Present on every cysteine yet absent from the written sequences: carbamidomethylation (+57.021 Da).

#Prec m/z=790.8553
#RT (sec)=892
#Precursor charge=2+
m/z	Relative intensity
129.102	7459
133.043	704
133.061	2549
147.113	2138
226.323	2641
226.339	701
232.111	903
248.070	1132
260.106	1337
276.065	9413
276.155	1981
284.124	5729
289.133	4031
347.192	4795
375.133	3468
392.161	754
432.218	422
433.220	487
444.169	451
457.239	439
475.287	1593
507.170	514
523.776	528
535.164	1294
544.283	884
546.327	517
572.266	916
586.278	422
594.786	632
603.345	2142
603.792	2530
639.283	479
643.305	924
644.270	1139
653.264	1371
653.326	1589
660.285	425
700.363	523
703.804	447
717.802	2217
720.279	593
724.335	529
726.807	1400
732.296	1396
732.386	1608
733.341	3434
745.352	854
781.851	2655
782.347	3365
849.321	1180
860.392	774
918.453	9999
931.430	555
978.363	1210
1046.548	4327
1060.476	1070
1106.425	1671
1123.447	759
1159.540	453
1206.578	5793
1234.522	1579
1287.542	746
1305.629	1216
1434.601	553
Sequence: DCVCKGEEGAKAEK
Est. probability: 99%
Monoisotopic mass: 1579.6970 Da | Error: -0.6 ppm | Taxon: Rattus norvegicus
Annotation: 129.102 (y1-H2O) | 133.043 (Imm-C(cam)) | 147.113 (y1) | 232.111 (int(CV-CO)) | 248.070 (a2) | 260.106 (int(CV)) | 276.065 (b2) | 276.155 (y2) | 289.133 (int(CK)) | 347.192 (y3) | 375.133 (b3) | 475.287 (y4) | 507.170 (a4) | 523.776 (y10(2+)) | 535.164 (b4) | 546.327 (y5) | 594.786 (y11-H2O(2+)) | 603.345 (y6) | 603.792 (y11(2+)) | 644.270 (b12-H2O(2+)) | 653.326 (y12(2+)) | 717.802 (b13(2+)) | 720.279 (b6) | 724.335 (y13-H2O(2+)) | 732.386 (y7) | 733.341 (y13(2+)) | 781.851 (prec-H2O(2+)) | 782.347 (prec-NH3(2+)) | 849.321 (b7) | 918.453 (y9) | 978.363 (b8) | 1046.548 (y10) | 1106.425 (b10) | 1206.578 (y11) | 1234.522 (b11) | 1287.542 (b12-H2O) | 1434.601 (b13)

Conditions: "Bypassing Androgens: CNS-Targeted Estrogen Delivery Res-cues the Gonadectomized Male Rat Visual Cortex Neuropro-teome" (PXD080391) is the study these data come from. Derived from Rattus norvegicus. Sample conditions: strain: Brown Norway; material: visual cortex. The enzyme used for digestion was trypsin. The data come from Orbitrap Exploris 480.